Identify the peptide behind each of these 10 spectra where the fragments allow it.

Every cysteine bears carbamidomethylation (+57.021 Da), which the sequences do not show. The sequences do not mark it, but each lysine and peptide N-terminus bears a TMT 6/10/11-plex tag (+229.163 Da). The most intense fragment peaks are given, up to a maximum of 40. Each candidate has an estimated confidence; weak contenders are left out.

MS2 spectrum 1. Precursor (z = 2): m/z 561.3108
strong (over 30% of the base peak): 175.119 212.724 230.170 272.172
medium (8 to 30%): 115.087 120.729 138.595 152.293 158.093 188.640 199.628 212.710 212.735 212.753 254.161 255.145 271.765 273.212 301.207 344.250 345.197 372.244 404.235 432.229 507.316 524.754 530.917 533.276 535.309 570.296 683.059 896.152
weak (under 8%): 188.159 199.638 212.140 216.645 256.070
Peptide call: AAYLSDPR (favoured, 65%)
Peak annotations: y1-17 (158.093) | y1 (175.119) | tag ion (230.170) | y2-18 (254.161) | y2-17 (255.145) | y2 (272.172) | a1 (273.212) | b1 (301.207) | a2 (344.250) | b2 (372.244) | a3 (507.316) | b3 (535.309)

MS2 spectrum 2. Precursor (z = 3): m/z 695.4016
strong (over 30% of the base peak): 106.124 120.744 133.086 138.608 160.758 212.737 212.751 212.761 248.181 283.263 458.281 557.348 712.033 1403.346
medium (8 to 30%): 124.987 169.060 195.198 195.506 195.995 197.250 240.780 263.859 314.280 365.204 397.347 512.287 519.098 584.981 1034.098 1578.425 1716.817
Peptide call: unknown

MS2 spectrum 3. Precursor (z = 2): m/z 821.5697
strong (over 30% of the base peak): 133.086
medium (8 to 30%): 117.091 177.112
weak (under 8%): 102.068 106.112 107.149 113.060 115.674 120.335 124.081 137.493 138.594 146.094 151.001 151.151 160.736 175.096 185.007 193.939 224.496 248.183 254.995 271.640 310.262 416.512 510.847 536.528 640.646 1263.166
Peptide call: no confident match

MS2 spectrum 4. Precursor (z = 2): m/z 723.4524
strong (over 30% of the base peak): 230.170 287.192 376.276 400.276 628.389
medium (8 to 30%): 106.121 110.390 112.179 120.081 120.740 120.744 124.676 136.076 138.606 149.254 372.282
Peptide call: GLIDLTLDK (favoured, 70%)
Peak annotations: tag ion (230.170) | b1 (287.192) | a2 (372.282) | y1 (376.276) | b2 (400.276) | b4 (628.389)

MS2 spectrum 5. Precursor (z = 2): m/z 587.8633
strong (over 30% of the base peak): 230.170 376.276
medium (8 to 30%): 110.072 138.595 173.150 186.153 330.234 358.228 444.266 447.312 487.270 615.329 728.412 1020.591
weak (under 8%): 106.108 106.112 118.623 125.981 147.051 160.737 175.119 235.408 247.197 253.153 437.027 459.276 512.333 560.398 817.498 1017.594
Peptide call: DVGNIAK (uncertain, 50%)
Peak annotations: tag ion (230.170) | y1 (376.276) | b2 (444.266) | y2 (447.312) | y3 (560.398) | b4 (615.329) | b5 (728.412)

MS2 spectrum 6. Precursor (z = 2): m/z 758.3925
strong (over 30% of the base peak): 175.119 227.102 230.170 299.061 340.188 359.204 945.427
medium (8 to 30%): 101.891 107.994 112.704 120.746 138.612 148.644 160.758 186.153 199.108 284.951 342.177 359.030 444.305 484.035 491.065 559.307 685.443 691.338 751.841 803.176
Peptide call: AGNSCPELVPSR (favoured, 75%)
Peak annotations: y1 (175.119) | tag ion (230.170) | int. PEL (340.188) | y3-17 (342.177) | y3 (359.204) | b4 (559.307) | b7 (945.427)

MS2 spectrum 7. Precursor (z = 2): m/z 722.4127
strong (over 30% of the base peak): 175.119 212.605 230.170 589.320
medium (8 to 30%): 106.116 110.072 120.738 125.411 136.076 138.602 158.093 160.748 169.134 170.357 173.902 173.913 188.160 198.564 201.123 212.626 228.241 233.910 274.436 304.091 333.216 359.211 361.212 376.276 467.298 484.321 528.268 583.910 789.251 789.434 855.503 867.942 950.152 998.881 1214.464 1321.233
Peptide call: MIDLSGNPVLR (favoured, 80%)
Peak annotations: y1-17 (158.093) | y1 (175.119) | tag ion (230.170) | a1 (333.216) | b1 (361.212) | y4-17 (467.298) | y4 (484.321) | b3 (589.320) | b5 (789.434) | y8 (855.503)

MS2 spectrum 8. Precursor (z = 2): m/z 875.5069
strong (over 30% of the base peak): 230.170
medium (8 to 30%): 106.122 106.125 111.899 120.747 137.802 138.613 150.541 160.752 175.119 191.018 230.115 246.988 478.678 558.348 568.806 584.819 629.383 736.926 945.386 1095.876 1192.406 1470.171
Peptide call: VTQALNVLTTTFGR (uncertain, 60%)
Peak annotations: y1 (175.119) | tag ion (230.170) | b3 (558.348) | b4 (629.383)

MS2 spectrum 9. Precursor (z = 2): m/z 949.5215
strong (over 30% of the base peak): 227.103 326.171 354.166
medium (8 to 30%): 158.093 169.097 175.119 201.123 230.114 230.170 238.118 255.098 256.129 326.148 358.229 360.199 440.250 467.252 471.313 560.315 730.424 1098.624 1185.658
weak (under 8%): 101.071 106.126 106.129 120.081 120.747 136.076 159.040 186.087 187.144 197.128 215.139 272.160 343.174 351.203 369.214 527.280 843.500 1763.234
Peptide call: unknown

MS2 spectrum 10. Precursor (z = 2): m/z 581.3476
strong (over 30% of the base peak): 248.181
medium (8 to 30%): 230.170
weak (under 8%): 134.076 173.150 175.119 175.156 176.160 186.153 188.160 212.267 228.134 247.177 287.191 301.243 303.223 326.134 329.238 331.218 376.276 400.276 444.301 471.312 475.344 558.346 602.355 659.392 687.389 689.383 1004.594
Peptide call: unassigned

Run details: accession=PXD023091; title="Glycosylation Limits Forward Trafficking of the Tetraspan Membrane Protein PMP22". Organism of origin: Homo sapiens. The study asks how N-glycosylation and ER quality control factors limit plasma membrane trafficking of PMP22 and its Charcot-Marie-Tooth disease variants. Myc-tagged wild type, glycosylation-deficient N41Q and unstable L16P PMP22 were expressed in HEK293 cells and co-immunoprecipitated with anti-myc beads; interacting proteins were quantified by TMT 6-plex against mock (untagged) controls. Recorded for this sample: strain: HEK293; material: cell lysate; treatment: anti-myc co-immunoprecipitation (PMP22 bait); extract: anti-myc immunoprecipitate; method: TMT 6-plex, MudPIT LC-MS/MS. Cleavage enzyme: trypsin. Fragmentation used: HCD.